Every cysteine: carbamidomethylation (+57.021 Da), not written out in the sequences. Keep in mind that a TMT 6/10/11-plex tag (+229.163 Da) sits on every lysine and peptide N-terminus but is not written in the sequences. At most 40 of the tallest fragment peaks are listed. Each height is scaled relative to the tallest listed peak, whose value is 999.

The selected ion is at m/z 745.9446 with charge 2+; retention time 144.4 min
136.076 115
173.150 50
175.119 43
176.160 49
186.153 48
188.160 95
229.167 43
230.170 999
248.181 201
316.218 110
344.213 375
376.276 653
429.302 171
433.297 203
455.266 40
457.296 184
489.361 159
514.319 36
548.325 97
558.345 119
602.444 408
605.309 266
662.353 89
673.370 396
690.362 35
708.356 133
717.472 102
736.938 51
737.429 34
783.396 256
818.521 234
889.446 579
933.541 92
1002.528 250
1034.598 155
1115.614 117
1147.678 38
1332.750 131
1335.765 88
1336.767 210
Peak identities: 376.276 [y1 +K], 489.361 [y2 +I], 602.444 [y3 +L], 717.472 [y4 +D], 818.521 [y5 +T], 933.541 [y6 +D], 1034.598 [y7 +T], 1147.678 [y8 +L], 344.213 [b1 +N], 457.296 [b2 +L], 558.345 [b3 +T], 673.370 [b4 +D], 889.446 [b6 +TD], 1002.528 [b7 +L], 1115.614 [b8 +I], 316.218 [a1], 429.302 [a2], 736.938 [precursor-H2O++], 737.429 [precursor-NH3++], 230.170 [cleaved tag]
Peptide call: NLTDTDLIK
Certainty: 99%
Elemental formula: C60[13C]8H117N13[15N]2O21; Calculated mass: 1489.8758 Da; Share of listed intensity explained: 70%; Protein's organism: Homo sapiens; Measured neutral mass: 1489.875 Da

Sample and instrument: Biological source: Homo sapiens. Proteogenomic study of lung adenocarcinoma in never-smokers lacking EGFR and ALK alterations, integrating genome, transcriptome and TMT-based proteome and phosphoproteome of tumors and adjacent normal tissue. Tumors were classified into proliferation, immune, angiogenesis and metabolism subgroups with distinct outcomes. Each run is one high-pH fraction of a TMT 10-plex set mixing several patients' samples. Experimental condition: material: lung tissue; clinical group: never-smoker lung adenocarcinoma without EGFR or ALK alteration; extract: tryptic peptides, high-pH reversed-phase fraction, global proteome; fraction: 16. Enzyme: trypsin. Spectra were acquired by HCD fragmentation; the instrument was Q Exactive.